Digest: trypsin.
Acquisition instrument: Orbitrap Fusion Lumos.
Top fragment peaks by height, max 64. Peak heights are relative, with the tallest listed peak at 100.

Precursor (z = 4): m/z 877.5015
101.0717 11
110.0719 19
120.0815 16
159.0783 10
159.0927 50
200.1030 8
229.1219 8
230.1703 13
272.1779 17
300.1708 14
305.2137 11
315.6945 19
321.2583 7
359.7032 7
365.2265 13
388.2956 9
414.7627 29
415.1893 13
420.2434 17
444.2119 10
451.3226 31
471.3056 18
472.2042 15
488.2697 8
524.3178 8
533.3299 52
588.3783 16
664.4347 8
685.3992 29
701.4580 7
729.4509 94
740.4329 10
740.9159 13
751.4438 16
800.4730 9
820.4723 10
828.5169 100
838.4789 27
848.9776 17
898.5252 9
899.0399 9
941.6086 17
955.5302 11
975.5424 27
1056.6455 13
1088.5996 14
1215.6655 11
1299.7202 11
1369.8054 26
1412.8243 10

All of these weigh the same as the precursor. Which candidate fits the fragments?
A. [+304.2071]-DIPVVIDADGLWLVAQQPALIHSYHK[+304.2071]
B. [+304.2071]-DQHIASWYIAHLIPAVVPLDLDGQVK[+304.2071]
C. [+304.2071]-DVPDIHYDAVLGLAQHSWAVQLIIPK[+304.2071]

It is A, [+304.2071]-DIPVVIDADGLWLVAQQPALIHSYHK[+304.2071].

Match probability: 0.99
Fragment annotation: 101.0717 = Q immonium | 110.0719 = H immonium | 159.0927 = W immonium | 200.1030 = internal-AQ | 229.1219 = internal-ID | 272.1779 = internal-LW-CO | 300.1708 = internal-LW | 305.2137 = cleaved tag | 420.2434 = b1 | 451.3226 = y1 | 488.2697 = y5²⁺ | 533.3299 = b2 | 588.3783 = y2 | 685.3992 = y9²⁺ | 701.4580 = a4 | 729.4509 = b4 | 740.4329 = y10-H2O²⁺ | 740.9159 = y10-NH3²⁺ | 751.4438 = y3 | 820.4723 = y4-H2O | 828.5169 = b5 | 838.4789 = y4 | 848.9776 = y12²⁺ | 898.5252 = y13²⁺ | 941.6086 = b6 | 975.5424 = y5 | 1056.6455 = b7 | 1088.5996 = y6 | 1299.7202 = b10 | 1369.8054 = y9 | 1412.8243 = b11